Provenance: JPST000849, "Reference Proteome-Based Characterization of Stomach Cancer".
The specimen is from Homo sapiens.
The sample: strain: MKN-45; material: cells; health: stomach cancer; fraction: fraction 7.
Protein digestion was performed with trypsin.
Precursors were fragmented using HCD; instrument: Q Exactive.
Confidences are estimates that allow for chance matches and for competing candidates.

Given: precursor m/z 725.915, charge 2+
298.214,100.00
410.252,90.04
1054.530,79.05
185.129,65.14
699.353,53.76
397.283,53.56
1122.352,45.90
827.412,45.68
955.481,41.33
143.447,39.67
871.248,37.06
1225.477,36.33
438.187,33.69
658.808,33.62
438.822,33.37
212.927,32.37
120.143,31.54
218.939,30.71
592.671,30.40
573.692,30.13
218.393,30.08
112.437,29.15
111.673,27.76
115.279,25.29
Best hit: ALIVVQQGMTPSAK(+8) (99%)
Modifications: a heavy SILAC label on K14 | Elemental formula: C57[13C]6H111N15[15N]2O19S | Explained intensity: 50% | Bond coverage: 7 of 13 | Organism: Homo sapiens | Observed mass: 1449.815 Da
Fragment assignments:
- 410.252: y4
- 699.353: y7
- 827.412: y8
- 955.481: y9
- 1054.530: y10
- 185.129: b2
- 298.214: b3
- 397.283: b4